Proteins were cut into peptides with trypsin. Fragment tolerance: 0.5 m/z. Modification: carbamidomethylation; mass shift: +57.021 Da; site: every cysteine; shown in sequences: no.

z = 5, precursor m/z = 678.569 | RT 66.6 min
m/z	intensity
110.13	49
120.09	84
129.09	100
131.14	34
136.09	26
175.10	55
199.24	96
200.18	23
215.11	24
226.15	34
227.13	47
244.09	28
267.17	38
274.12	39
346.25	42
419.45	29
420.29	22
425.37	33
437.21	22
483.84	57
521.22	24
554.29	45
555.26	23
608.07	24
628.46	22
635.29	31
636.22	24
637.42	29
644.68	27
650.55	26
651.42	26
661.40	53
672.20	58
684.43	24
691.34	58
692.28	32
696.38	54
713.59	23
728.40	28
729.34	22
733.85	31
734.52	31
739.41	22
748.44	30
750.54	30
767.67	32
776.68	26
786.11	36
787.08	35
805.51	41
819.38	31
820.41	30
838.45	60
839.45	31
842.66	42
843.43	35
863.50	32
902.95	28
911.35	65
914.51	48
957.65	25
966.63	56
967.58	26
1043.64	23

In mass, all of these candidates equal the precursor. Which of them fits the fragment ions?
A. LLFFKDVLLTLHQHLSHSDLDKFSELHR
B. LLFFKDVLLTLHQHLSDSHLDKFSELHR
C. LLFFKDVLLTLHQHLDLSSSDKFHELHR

Answer: C
Matched b and y ions by option: 20 for A, 20 for B and 26 for C.

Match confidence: 0.99
Peak annotations: imm H at 110.13, imm F at 120.09, y1 at 175.10, a2 at 199.24, b2 at 227.13, a3 at 346.25, y3 at 425.37, b4 at 521.22, y4 at 554.29, y10++ at 628.46, y16+++ at 650.55, y5 at 691.34, y5 isotope at 692.28, y12++ at 728.40, y18+++ at 733.85, y19+++ at 767.67, y6 at 838.45, y6 isotope at 839.45, y14++ at 842.66, b7 at 863.50, y15++ at 911.35, y7 at 966.63, y17++ at 1043.64